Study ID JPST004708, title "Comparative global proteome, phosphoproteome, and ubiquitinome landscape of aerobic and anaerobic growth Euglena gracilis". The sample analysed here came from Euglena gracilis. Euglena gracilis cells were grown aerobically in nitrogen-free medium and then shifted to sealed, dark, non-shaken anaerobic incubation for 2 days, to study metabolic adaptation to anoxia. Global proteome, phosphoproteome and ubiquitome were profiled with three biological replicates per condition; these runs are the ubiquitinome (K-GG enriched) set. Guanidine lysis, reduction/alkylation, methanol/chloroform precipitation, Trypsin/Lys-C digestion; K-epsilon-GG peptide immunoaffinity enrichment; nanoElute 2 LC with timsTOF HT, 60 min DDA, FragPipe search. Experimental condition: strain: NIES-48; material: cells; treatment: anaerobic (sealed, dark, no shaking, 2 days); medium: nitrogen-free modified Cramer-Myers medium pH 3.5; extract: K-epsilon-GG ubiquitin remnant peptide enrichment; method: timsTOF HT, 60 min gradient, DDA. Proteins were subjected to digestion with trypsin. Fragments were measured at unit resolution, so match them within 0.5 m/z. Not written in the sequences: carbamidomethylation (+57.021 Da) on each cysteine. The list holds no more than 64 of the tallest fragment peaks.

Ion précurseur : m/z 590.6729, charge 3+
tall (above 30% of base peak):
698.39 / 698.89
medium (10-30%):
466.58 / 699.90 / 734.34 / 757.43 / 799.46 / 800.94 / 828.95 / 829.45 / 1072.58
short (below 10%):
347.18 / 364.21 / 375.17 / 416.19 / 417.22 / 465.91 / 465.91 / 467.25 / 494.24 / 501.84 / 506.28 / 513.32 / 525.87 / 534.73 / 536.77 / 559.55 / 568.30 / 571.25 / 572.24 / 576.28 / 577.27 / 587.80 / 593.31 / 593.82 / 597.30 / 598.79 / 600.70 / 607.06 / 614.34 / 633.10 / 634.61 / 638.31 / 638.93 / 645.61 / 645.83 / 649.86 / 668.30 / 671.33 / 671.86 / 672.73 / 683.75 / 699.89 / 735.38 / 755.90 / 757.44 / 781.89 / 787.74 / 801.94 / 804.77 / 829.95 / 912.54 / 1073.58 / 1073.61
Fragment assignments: 513.32 (y4), 799.46 (y7 +TGQ), 912.54 (y8 +I), 593.31 (y10 2+ +IC), 649.86 (y11 2+ +L), 698.89 (y12 2+ +P), 800.94 (y14 2+ +GF), 829.45 (y15 2+ +G), 375.17 (b4), 347.18 (a4), 536.77 (y9 2+ or b10 2+), 698.39 (y6 or b7), 1072.58 (y9 or b10)
Possible sequences:
1. LGGFPLICITGQKPIR (0.99)
Elemental formula: C81H136N22O20S
Precursor mass error: -3.0 ppm
Intensity explained: 43%
Residues whose order the peaks leave open: G3-F4, I7-C8, T10-Q12, K13-R16